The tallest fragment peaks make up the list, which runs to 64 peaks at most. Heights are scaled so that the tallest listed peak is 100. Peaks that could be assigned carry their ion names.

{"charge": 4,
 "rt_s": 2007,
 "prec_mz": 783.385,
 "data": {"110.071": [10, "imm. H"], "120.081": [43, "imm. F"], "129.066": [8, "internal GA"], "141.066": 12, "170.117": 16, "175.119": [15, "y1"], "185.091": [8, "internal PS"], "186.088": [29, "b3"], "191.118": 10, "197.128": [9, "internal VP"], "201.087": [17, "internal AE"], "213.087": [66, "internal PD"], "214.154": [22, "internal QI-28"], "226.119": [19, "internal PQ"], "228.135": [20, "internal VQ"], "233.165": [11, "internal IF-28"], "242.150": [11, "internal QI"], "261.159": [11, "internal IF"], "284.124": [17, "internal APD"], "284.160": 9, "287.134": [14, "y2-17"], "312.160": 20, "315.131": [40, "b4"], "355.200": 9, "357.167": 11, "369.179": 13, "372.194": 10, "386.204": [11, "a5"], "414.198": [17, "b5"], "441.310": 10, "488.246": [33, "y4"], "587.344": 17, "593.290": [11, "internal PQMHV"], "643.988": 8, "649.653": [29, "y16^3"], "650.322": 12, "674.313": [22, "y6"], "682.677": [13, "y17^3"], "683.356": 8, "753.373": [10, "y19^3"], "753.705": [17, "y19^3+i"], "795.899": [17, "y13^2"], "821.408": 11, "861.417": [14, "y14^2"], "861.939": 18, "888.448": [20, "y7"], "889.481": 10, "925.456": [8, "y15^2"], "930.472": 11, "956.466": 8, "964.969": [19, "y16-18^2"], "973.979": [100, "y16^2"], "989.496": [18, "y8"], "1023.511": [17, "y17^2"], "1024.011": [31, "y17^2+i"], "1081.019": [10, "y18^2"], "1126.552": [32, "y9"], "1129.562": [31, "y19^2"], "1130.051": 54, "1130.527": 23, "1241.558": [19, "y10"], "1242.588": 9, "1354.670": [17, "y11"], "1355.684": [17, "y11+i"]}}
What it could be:
1. GGAEVQIFAPDVPQMHVIDHTK[hydroxyisobutyryl]GEPSER - 90%
PTMs: hydroxyisobutyrylation on K22 | Elemental formula: C136H212N38O45S | Monoisotopic mass: 3129.5189 Da | Order taken from the database: G1-A3, Q6-A9, H16-V17, G23-E24, P25-E27

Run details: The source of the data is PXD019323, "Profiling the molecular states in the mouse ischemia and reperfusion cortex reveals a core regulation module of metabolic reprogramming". The sample originates from Mus musculus. Cleavage enzyme: trypsin. How were the spectra acquired? On Q Exactive Plus, using HCD.